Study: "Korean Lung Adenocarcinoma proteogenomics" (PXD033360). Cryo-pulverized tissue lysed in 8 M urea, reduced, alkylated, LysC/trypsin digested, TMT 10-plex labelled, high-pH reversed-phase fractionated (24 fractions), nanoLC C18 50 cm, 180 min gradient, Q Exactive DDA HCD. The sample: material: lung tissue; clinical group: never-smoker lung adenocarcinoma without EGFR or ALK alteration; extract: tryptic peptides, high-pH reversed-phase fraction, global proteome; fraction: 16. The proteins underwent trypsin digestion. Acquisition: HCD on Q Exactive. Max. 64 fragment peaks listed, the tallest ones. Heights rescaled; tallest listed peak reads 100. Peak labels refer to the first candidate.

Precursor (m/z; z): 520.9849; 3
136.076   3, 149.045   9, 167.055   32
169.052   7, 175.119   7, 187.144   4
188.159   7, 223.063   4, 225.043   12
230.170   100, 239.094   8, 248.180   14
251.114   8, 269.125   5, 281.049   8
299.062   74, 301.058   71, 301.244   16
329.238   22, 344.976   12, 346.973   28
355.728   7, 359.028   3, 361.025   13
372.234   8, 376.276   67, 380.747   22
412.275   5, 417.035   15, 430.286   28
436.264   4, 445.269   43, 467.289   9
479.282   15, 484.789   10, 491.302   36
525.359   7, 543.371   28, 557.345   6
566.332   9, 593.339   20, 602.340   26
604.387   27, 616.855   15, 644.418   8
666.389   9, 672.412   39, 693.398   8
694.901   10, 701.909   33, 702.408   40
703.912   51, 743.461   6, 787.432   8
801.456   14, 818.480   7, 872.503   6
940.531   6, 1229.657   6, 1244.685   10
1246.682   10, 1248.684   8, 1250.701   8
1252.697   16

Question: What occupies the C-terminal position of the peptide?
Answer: K, lysine.

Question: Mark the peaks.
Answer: y1 +K[+229.1629] at 376.276, y2 +D at 491.302, y3 +L at 604.387, y4++ +R at 380.747, y5++ +E at 445.269, y7++ +LE at 566.332, y8++ +T at 616.855, b1 +[+229.1629]-V at 329.238, b2 +T at 430.286, b3 +L at 543.371, b4 +E at 672.412, b5 +E at 801.456, b6++ +R at 479.282, b8++ +LD at 593.339, y4-NH3 at 743.461, y4-NH3++ at 372.234, y5-NH3 at 872.503, y5-H2O++ at 436.264, b2-H2O at 412.275, b3-H2O at 525.359, b6-NH3 at 940.531, a1 at 301.244, a4 at 644.418, tag ion at 230.170

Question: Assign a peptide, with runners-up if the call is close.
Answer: [+229.1629]-VTLEERLDK[+229.1629] - 99%

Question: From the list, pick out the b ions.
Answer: b1, b2, b3, b4, b5, b6 and b8.

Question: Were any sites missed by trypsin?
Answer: 1 altogether: after R6.